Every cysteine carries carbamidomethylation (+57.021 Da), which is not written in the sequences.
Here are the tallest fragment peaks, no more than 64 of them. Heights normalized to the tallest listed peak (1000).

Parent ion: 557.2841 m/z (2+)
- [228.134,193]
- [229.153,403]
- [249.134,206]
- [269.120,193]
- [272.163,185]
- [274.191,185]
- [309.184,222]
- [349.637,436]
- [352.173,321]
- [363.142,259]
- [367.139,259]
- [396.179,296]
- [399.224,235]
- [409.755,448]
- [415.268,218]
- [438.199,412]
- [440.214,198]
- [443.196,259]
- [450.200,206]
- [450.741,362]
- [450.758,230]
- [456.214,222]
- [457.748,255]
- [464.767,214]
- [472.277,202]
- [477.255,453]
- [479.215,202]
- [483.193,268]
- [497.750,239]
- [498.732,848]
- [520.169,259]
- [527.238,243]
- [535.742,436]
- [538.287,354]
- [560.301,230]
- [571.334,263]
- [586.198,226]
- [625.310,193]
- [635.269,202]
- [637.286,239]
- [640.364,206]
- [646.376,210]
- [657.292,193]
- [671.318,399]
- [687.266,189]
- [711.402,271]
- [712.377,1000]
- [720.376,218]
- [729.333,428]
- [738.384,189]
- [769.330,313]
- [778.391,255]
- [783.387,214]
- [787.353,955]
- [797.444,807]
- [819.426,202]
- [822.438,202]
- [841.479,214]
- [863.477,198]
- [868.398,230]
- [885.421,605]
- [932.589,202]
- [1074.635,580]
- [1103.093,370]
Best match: SYNNHIGVPL
Confidence: 45%
Not ruled out: anything else, probability 55%
Measured neutral mass: 1112.554 Da
Interpreted peaks:
- [228.134,193] none
- [229.153,403] y2+
- [249.134,206] none
- [269.120,193] none
- [272.163,185] none
- [274.191,185] none
- [309.184,222] none
- [349.637,436] none
- [352.173,321] none
- [363.142,259] none
- [367.139,259] none
- [396.179,296] none
- [399.224,235] none
- [409.755,448] none
- [415.268,218] none
- [438.199,412] none
- [440.214,198] none
- [443.196,259] none
- [450.200,206] none
- [450.741,362] none
- [450.758,230] none
- [456.214,222] none
- [457.748,255] none
- [464.767,214] none
- [472.277,202] none
- [477.255,453] none
- [479.215,202] none
- [483.193,268] none
- [497.750,239] none
- [498.732,848] none
- [520.169,259] none
- [527.238,243] none
- [535.742,436] none
- [538.287,354] none
- [560.301,230] none
- [571.334,263] none
- [586.198,226] none
- [625.310,193] none
- [635.269,202] none
- [637.286,239] none
- [640.364,206] none
- [646.376,210] none
- [657.292,193] none
- [671.318,399] none
- [687.266,189] none
- [711.402,271] none
- [712.377,1000] none
- [720.376,218] none
- [729.333,428] b6+
- [738.384,189] none
- [769.330,313] b7-NH3+
- [778.391,255] none
- [783.387,214] none
- [787.353,955] none
- [797.444,807] none
- [819.426,202] none
- [822.438,202] none
- [841.479,214] none
- [863.477,198] y8+
- [868.398,230] b8-NH3+
- [885.421,605] b8+
- [932.589,202] none
- [1074.635,580] none
- [1103.093,370] none

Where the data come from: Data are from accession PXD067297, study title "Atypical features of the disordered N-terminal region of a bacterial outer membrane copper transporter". The sample was sourced from Caulobacter vibrioides NA1000. The sample: strain: NA1000; medium: PYE. Cleavage enzyme: trypsin. Data acquired on timsTOF Pro.